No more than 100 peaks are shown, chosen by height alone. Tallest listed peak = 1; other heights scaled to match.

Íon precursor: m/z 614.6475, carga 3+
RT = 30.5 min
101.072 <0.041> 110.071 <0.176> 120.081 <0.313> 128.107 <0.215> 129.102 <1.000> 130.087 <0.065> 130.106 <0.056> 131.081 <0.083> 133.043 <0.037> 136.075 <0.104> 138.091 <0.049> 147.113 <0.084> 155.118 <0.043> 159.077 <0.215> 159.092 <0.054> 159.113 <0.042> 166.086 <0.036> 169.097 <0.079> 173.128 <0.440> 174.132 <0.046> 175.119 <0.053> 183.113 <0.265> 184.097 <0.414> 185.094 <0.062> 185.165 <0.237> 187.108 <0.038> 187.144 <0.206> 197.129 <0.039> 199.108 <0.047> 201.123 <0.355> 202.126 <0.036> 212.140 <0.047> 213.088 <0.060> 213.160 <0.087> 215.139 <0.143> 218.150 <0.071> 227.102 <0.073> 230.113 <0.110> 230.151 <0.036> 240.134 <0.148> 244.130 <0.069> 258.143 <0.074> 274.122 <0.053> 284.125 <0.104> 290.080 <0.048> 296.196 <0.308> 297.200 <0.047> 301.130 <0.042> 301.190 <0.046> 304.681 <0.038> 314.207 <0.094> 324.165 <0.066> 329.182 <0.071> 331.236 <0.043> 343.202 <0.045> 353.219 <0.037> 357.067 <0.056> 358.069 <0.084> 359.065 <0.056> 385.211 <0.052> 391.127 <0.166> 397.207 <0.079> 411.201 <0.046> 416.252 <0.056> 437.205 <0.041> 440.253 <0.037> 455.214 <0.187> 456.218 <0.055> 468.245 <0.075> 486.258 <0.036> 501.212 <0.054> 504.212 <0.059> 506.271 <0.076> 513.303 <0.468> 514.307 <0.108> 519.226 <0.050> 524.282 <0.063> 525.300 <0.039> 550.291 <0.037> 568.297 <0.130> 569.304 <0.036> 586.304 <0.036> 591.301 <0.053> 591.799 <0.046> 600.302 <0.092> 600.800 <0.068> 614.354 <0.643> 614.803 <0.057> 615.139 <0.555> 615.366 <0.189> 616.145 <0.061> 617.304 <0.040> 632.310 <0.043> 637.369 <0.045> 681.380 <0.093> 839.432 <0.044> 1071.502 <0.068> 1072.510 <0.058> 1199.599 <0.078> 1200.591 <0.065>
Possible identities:
* SVHSLISDFK[Succinyl]DPPTAK, probability 99%
Elemental formula: C82H128N20O28
Monoisotopic mass: 1840.9207 Da
Error: -0.0 ppm
Share of listed intensity explained: 33%
Bond coverage: 10 of 15
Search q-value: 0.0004
Organism: Mus musculus
Precursor neutral mass: 1840.921 Da
Marked peaks:
147.11 y1
218.15 y2
416.25 y4
513.30 y5
187.11 b2
324.17 b3
411.20 b4
524.28 b5
637.37 b6
839.43 b8
129.10 y1-H2O
130.09 y1-NH3
201.12 y2-NH3
301.19 y3-H2O
169.10 b2-H2O
506.27 b5-H2O
159.11 a2
296.20 int(SLI-H2O)
314.21 int(SLI)
110.07 immonium H
120.08 immonium F
130.11 y1-H2O 13C
202.13 y2-NH3 13C
297.20 int(SLI-H2O) 13C
514.31 y5 13C

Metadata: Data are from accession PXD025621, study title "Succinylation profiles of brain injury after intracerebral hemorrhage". Sample organism: Mus musculus. Sample conditions: strain: C57BL/6; material: brain tissue; treatment: sham (saline injection); time: 3 days after surgery; extract: succinyllysine-enriched peptides. Enzyme: trypsin. The spectra come from Q Exactive HF, and fragmentation was by HCD.